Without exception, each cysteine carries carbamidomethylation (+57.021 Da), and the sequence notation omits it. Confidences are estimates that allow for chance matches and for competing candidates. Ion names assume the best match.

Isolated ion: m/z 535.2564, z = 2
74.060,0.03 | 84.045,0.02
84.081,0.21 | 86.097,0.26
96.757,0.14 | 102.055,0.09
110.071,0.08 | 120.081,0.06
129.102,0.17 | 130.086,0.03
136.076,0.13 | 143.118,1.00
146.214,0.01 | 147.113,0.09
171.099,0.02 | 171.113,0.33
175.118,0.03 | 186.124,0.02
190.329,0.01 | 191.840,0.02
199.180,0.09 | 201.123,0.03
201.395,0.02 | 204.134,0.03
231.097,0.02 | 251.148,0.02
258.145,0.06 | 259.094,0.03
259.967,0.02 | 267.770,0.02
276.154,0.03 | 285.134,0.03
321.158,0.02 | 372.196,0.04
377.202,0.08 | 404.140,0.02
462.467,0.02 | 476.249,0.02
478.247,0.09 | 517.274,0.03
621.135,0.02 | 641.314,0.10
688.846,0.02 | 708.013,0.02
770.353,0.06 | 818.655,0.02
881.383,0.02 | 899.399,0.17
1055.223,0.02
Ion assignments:
147.113  y1+ +K
276.154  y2+ +E
377.202  y3+ +T
478.247  y4+ +T
641.314  y5+ +Y
321.158  y5++
770.353  y6+ +E
899.399  y7+ +E
171.113  b2+ +AV
129.102  y1-H2O+
130.086  y1-NH3+
258.145  y2-H2O+
881.383  y7-H2O+
143.118  a2+
231.097  internal TE
74.060  imm(T)
84.045  imm(E-H2O)
84.081  imm(K-NH3)
102.055  imm(E)
136.076  imm(Y)
Interpretation: AVEEYTTEK (0.99)
Explained intensity: 71% | Cleavages seen: 7 of 8 | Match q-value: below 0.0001 | Protein match: AB hydrolase-1 domain-containing protein (TRIADDRAFT_64238, B3S705) | Protein positions: 304-312

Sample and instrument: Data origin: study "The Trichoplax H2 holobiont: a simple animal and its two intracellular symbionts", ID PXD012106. The sample analysed here came from Trichoplax sp. H2. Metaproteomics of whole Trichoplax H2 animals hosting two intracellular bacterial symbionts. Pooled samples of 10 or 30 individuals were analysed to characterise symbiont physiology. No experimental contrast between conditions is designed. The sample: material: whole animals. The enzyme used for digestion was trypsin. Run on Q Exactive, fragmented with HCD.